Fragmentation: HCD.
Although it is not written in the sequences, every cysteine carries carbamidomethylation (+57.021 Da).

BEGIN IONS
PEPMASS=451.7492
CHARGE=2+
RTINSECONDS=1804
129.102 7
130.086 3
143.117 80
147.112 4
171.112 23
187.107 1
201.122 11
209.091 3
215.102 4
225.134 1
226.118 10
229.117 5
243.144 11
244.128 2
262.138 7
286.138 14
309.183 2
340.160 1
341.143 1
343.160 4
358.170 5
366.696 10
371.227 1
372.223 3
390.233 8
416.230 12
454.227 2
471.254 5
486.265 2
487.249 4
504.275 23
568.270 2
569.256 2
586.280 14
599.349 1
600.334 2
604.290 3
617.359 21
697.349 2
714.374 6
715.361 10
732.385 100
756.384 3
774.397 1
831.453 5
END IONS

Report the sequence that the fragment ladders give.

The precursor's neutral mass is 901.484 Da, given m/z 451.7492 and charge 2+.

y series, read from the C-terminus, starting from water plus a proton (19.018):
y1 147.112: +128.094 = K
y2 262.138: +115.026 = D
y3 390.233: +128.095 = K
y4 504.275: +114.042 = N
y5 617.359: +113.084 = L/I
y6 732.385: +115.026 = D
y7 831.453: +99.068 = V
From the final y ion to the whole peptide (MH+): 71.04 = A

The b ladder begins at 1.007 (a proton) and is read from the N-terminus:
b2 171.112: +170.105 = a mass that would fit A + V, or G + L/I
b3 286.138: +115.026 = D
b? 756.384: +470.246 = an unresolved gap
Final b -> MH+ less water: 128.10 = K

The peptide in the match is AVDINKDK, at 901.487 Da by calculation. These steps cannot tell L from I.

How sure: 0.99
Interpreted peaks:
y6: 732.385
a2: 143.117
b2: 171.112
y4: 504.275
y5: 617.359
b3: 286.138
y7^2: 416.230
internal DI-28: 201.122
internal NK: 243.144
y6^2: 366.696
y6-17: 715.361
y3: 390.233
y1-18: 129.102
y2: 262.138
y6-18: 714.374
internal DINK: 471.254
internal DI: 229.117
internal NKD: 358.170
y7: 831.453
y4-17: 487.249
internal DIN: 343.160
y1: 147.112
internal VD: 215.102
y1-17: 130.086
y3-18: 372.223
b7: 756.384
y5-17: 600.334
y2-18: 244.128
y4-18: 486.265
y5^2: 309.183
y5-18: 599.349
internal VD-28: 187.107